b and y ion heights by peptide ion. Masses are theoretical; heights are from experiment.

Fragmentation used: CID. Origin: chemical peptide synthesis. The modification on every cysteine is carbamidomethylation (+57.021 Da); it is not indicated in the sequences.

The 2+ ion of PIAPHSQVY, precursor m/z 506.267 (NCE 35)
1. 182.0812; 70 = y1
2. 211.1441; 130 = b2
3. 281.1496; 60 = y2
4. 282.1812; 100 = b3
5. 366.1954; 340 = b7 2+
6. 409.2082; 10 = y3
7. 415.7296; 1000 = b8 2+
8. 496.2402; 30 = y4
9. 516.2929; 70 = b5
10. 603.3250; 30 = b6
11. 633.2991; 40 = y5
12. 730.3519; 160 = y6
13. 731.3835; 160 = b7
14. 801.3890; 370 = y7
15. 830.4519; 180 = b8
16. 914.4730; 30 = y8

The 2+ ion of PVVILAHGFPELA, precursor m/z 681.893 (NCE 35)
1. 296.1969; 20 = b3
2. 365.7342; 90 = b7 2+
3. 385.6952; 10 = y7 2+
4. 409.2809; 20 = b4
5. 429.2344; 490 = y4
6. 467.7791; 10 = b9 2+
7. 516.3055; 20 = b10 2+
8. 522.3650; 30 = b5
9. 534.2979; 20 = y10 2+
10. 576.3028; 30 = y5
11. 580.8268; 170 = b11 2+
12. 593.4021; 30 = b6
13. 637.3688; 230 = b12 2+
14. 730.4610; 20 = b7
15. 770.3832; 30 = y7
16. 787.4825; 30 = b8
17. 841.4203; 40 = y8
18. 934.5509; 1000 = b9
19. 954.5043; 40 = y9
20. 1067.5884; 30 = y10
21. 1160.6462; 150 = b11
22. 1166.6569; 40 = y11

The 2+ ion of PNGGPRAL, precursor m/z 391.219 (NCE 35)
1. 212.1030; 436 = b2
2. 269.1244; 103 = b3
3. 290.1535; 26 = b6 2+
4. 325.6721; 128 = b7 2+
5. 326.1459; 103 = b4
6. 342.6930; 26 = y7 2+
7. 359.2401; 26 = y3
8. 456.2929; 308 = y4
9. 513.3143; 179 = y5
10. 570.3358; 1000 = y6
11. 650.3369; 77 = b7
12. 684.3787; 385 = y7

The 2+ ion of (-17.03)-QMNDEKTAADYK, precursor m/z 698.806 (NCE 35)
1. 243.0798; 10 = b2
2. 310.1761; 680 = y2
3. 357.1227; 70 = b3
4. 425.2031; 70 = y3
5. 463.2349; 80 = y8 2+
6. 472.1497; 190 = b4
7. 496.2402; 80 = y4
8. 520.7484; 20 = y9 2+
9. 567.2773; 150 = y5
10. 577.7698; 70 = y10 2+
11. 601.1923; 60 = b5
12. 668.3250; 330 = y6
13. 729.2872; 10 = b6
14. 796.4199; 210 = y7
15. 830.3349; 70 = b7
16. 901.3720; 50 = b8
17. 925.4625; 230 = y8
18. 972.4091; 30 = b9
19. 1040.4895; 30 = y9
20. 1087.4360; 1000 = b10
21. 1250.4994; 50 = b11

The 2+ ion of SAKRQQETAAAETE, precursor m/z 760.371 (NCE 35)
1. 249.1081; 70 = y2
2. 378.1507; 20 = y3
3. 414.7198; 10 = b7 2+
4. 443.2725; 50 = b4
5. 449.1878; 30 = y4
6. 465.2436; 20 = b8 2+
7. 500.7621; 80 = b9 2+
8. 520.2249; 60 = y5
9. 536.2807; 140 = b10 2+
10. 571.3311; 270 = b5
11. 591.2620; 90 = y6
12. 636.3206; 1000 = b12 2+
13. 681.3364; 100 = y12 2+
14. 686.8444; 620 = b13 2+
15. 692.3098; 50 = y7
16. 699.3896; 130 = b6
17. 828.4323; 270 = b7
18. 929.4799; 120 = b8
19. 949.4109; 10 = y9
20. 1000.5170; 370 = b9
21. 1071.5542; 440 = b10
22. 1077.4695; 10 = y10
23. 1142.5913; 280 = b11
24. 1233.5706; 50 = y11
25. 1271.6339; 120 = b12

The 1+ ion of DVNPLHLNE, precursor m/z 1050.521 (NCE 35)
1. 426.1983; 20 = b4
2. 512.2463; 250 = y4
3. 539.2824; 30 = b5
4. 625.3304; 20 = y5
5. 676.3413; 530 = b6
6. 722.3832; 620 = y6
7. 789.4254; 1000 = b7
8. 836.4261; 170 = y7
9. 903.4683; 530 = b8
10. 935.4945; 260 = y8

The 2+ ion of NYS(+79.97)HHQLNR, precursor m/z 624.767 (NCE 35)
1. 278.1135; 30 = b2
2. 289.1619; 50 = y2
3. 334.1854; 50 = y5 2+
4. 360.1185; 10 = b5 2+
5. 402.2459; 490 = y3
6. 424.1478; 30 = b6 2+
7. 445.1119; 40 = b3
8. 480.6898; 50 = b7 2+
9. 486.2140; 200 = y7 2+
10. 530.3045; 450 = y4
11. 537.7113; 40 = b8 2+
12. 567.7457; 1000 = y8 2+
13. 582.1708; 90 = b4
14. 667.3634; 210 = y5
15. 719.2297; 60 = b5
16. 804.4224; 380 = y6
17. 847.2883; 50 = b6
18. 960.3724; 30 = b7
19. 971.4207; 40 = y7
20. 1074.4153; 30 = b8

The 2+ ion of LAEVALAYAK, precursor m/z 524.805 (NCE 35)
1. 185.1284; 330 = b2
2. 218.1499; 70 = y2
3. 314.1711; 260 = b3
4. 318.6894; 10 = y6 2+
5. 368.2236; 40 = y7 2+
6. 381.2133; 380 = y3
7. 413.2395; 340 = b4
8. 432.7449; 180 = y8 2+
9. 452.2504; 430 = y4
10. 468.2635; 60 = y9 2+
11. 484.2766; 300 = b5
12. 565.3344; 410 = y5
13. 597.3607; 240 = b6
14. 636.3715; 810 = y6
15. 668.3978; 280 = b7
16. 735.4399; 540 = y7
17. 831.4611; 140 = b8
18. 864.4825; 1000 = y8
19. 902.4982; 100 = b9
20. 935.5197; 140 = y9

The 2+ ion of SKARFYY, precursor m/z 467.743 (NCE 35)
1. 182.0812; 190 = y1
2. 216.1343; 140 = b2
3. 287.1714; 40 = b3
4. 295.6741; 10 = b5 2+
5. 345.1445; 80 = y2
6. 377.2057; 640 = b6 2+
7. 424.2267; 170 = y6 2+
8. 443.2725; 70 = b4
9. 590.3409; 100 = b5
10. 648.3140; 100 = y4
11. 719.3511; 1000 = y5
12. 753.4042; 380 = b6

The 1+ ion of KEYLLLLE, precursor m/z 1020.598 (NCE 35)
1. 421.2082; 10 = b3
2. 534.2922; 50 = b4
3. 647.3763; 190 = b5
4. 760.4603; 520 = b6
5. 763.4600; 10 = y6
6. 873.5444; 1000 = b7

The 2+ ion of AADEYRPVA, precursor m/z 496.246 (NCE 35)
1. 143.0815; 20 = b2
2. 258.1085; 140 = b3
3. 286.1761; 220 = y3
4. 353.6614; 10 = b6 2+
5. 367.6952; 20 = y6 2+
6. 387.1510; 230 = b4
7. 402.1878; 50 = b7 2+
8. 425.2087; 410 = y7 2+
9. 442.2773; 280 = y4
10. 451.7220; 1000 = b8 2+
11. 460.7273; 140 = y8 2+
12. 550.2144; 150 = b5
13. 605.3406; 650 = y5
14. 706.3155; 410 = b6
15. 734.3832; 190 = y6
16. 849.4101; 590 = y7
17. 902.4366; 50 = b8
18. 920.4472; 20 = y8

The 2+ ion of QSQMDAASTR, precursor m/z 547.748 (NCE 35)
1. 175.1190; 40 = y1
2. 216.0979; 40 = b2
3. 276.1666; 190 = y2
4. 344.1565; 60 = b3
5. 363.1987; 1000 = y3
6. 376.1738; 20 = y7 2+
7. 434.2358; 730 = y4
8. 440.2031; 160 = y8 2+
9. 475.1969; 90 = b4
10. 483.7191; 90 = y9 2+
11. 505.2729; 670 = y5
12. 590.2239; 100 = b5
13. 620.2998; 710 = y6
14. 661.2610; 50 = b6
15. 732.2981; 70 = b7
16. 751.3403; 400 = y7
17. 819.3301; 60 = b8
18. 879.3989; 160 = y8
19. 920.3778; 10 = b9
20. 966.4309; 60 = y9

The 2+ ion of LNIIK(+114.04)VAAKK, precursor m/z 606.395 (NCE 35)
1. 228.1343; 380 = b2
2. 275.2078; 70 = y2
3. 341.2183; 280 = b3
4. 346.2449; 190 = y3
5. 417.2820; 160 = y4
6. 436.2898; 40 = y7 2+
7. 454.3024; 110 = b4
8. 469.2951; 20 = b8 2+
9. 492.8318; 1000 = y8 2+
10. 516.3504; 300 = y5
11. 533.3426; 50 = b9 2+
12. 549.8533; 840 = y9 2+
13. 696.4403; 120 = b5
14. 758.4883; 540 = y6
15. 795.5087; 150 = b6
16. 866.5458; 150 = b7
17. 871.5724; 590 = y7
18. 937.5829; 320 = b8
19. 984.6564; 340 = y8
20. 1065.6779; 330 = b9